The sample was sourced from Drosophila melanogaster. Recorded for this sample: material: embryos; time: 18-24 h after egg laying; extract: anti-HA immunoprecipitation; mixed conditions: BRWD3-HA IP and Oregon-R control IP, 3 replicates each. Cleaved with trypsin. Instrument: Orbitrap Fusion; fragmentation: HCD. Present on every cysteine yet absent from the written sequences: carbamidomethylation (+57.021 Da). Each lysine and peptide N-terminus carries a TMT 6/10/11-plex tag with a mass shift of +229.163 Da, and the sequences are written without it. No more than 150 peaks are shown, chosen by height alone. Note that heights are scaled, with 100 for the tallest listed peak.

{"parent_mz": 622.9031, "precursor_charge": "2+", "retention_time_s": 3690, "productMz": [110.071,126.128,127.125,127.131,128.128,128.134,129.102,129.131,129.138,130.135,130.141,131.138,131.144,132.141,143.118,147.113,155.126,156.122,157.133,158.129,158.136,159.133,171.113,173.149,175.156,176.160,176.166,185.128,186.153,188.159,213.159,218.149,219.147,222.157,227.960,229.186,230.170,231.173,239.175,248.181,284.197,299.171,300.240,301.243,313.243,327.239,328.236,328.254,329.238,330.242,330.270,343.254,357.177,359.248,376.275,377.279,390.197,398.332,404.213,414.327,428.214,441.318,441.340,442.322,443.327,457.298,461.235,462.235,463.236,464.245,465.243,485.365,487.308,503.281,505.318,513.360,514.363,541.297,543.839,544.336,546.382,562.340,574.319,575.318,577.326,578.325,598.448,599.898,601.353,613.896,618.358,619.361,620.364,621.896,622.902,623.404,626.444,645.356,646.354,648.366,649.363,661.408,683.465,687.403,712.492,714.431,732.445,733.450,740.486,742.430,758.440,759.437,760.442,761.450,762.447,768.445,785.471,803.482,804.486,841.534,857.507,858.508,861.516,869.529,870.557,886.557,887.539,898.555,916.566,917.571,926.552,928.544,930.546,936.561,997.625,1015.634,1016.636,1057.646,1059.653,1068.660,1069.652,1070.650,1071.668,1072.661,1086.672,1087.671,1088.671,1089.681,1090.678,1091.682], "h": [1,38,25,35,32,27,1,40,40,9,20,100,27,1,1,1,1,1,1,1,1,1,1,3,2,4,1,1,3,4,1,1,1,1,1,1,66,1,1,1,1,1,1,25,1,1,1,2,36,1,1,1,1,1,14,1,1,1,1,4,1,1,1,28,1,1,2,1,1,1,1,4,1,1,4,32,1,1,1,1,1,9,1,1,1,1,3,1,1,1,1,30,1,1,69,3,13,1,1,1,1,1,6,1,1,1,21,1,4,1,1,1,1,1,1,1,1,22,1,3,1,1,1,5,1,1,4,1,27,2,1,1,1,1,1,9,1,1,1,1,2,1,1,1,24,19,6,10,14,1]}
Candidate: VLALGGEK
Match confidence: 99%
PTMs: only the fixed ones
Calculated mass: 1243.7906 Da
Error: +0.9 ppm
Backbone bonds with an ion: 7 of 7
Measured neutral mass: 1243.792 Da
Order taken from the database: none
Annotated peaks:
126.128,reporter ion
127.125,reporter ion
127.131,reporter ion
128.128,reporter ion
128.134,reporter ion
129.131,reporter ion
129.138,reporter ion
130.135,reporter ion
130.141,reporter ion
131.138,reporter ion
131.144,reporter ion
132.141,reporter ion iso1
143.118,internal LG-CO
157.133,internal LA-CO
171.113,internal LG
185.128,internal LA
230.170,cleaved tag
231.173,cleaved tag iso1
299.171,internal ALGG
301.243,a1
329.238,b1
330.242,b1 iso1
357.177,internal LGGE
359.248,y1-NH3
376.275,y1
377.279,y1 iso1
414.327,a2
442.322,b2
443.327,b2 iso1
485.365,a3
487.308,y2-H2O
505.318,y2
513.360,b3
514.363,b3 iso1
562.340,y3
598.448,a4
601.353,y4-H2O
613.896,parent-H2O^2+
619.361,y4
620.364,y4 iso1
622.902,parent^2+
623.404,parent^2+ iso1
626.444,b4
683.465,b5
712.492,a6
714.431,y5-H2O
732.445,y5
733.450,y5 iso1
740.486,b6
785.471,y6-H2O
803.482,y6
804.486,y6 iso1
841.534,a7
869.529,b7
898.555,y7-H2O
916.566,y7
917.571,y7 iso1